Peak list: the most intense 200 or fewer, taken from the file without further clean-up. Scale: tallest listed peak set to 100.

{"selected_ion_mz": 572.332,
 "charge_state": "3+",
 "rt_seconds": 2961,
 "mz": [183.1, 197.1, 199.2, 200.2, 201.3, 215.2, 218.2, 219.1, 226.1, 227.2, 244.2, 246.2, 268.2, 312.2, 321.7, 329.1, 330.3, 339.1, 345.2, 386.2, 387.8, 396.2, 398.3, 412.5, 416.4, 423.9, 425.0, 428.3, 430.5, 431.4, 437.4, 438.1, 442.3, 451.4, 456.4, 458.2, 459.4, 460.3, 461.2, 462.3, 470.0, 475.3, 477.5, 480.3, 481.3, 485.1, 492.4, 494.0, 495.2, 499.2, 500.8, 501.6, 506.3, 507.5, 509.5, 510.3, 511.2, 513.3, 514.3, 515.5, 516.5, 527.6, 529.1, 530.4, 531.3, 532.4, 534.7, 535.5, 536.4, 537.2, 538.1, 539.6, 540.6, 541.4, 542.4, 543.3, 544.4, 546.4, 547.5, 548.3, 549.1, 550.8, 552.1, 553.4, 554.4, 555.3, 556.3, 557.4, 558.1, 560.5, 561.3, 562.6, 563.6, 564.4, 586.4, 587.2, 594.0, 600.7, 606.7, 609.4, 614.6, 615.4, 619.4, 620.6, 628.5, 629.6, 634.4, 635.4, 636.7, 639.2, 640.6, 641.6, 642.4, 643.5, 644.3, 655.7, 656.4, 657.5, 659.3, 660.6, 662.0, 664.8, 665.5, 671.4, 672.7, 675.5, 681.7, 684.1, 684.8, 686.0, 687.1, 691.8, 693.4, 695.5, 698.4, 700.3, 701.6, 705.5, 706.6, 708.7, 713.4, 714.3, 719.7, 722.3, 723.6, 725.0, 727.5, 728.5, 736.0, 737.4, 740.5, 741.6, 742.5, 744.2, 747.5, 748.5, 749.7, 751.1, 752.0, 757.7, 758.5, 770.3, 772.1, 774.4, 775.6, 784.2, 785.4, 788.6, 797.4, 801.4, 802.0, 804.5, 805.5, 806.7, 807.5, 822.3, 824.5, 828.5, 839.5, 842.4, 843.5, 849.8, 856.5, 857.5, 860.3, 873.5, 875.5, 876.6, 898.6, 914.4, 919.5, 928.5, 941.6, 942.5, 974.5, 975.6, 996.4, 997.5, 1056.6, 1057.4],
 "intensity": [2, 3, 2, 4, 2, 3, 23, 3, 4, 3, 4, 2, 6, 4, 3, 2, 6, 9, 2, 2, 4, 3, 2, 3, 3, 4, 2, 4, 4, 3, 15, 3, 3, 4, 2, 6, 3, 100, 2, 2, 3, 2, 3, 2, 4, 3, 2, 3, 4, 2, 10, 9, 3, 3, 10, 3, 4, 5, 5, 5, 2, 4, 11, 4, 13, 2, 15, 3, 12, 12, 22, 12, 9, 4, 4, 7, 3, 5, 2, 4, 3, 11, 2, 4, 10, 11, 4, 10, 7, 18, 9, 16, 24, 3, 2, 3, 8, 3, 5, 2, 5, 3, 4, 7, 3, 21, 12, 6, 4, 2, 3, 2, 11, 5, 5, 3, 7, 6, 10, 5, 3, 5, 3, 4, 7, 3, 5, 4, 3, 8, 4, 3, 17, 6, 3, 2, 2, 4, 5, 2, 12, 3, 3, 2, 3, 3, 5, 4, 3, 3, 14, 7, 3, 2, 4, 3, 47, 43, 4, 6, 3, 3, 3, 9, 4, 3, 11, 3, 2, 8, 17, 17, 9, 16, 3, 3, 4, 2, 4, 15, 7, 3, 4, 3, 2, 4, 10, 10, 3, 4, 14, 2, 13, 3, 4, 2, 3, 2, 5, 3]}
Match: LTDKAIAEVDKALEAK (prob. 99%)
Chemical formula: C75H131N19O26; Cleavages seen: 13 of 15; Residues whose order the peaks leave open: A5-I6, L13-E14
Assigned peaks:
m/z 218.2: y2
m/z 460.3: y4
m/z 531.3: y5
m/z 659.3: y6
m/z 774.4: y7
m/z 873.5: y8
m/z 437.4: y8(2+)
m/z 629.6: y12(2+)
m/z 693.4: y13(2+)
m/z 751.1: y14(2+)
m/z 801.4: y15(2+)
m/z 215.2: b2
m/z 642.4: b6
m/z 713.4: b7
m/z 842.4: b8
m/z 941.6: b9
m/z 749.7: b14(2+)
m/z 785.4: b15(2+)
m/z 740.5: b14-H2O(2+)
m/z 461.2: y4+i
m/z 532.4: y5+i
m/z 643.5: b6+i
m/z 714.3: b7+i
m/z 775.6: y7+i
m/z 843.5: b8+i
m/z 942.5: b9+i

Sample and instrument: Recorded for this sample: organism: Azotobacter chroococcum; strain: NCIMB 8003; material: cells. The digest was prepared with trypsin. The peptide ions were fragmented by CID; the mass spectrometer was Orbitrap Fusion. The fragment scans are low resolution (about ±0.5 m/z).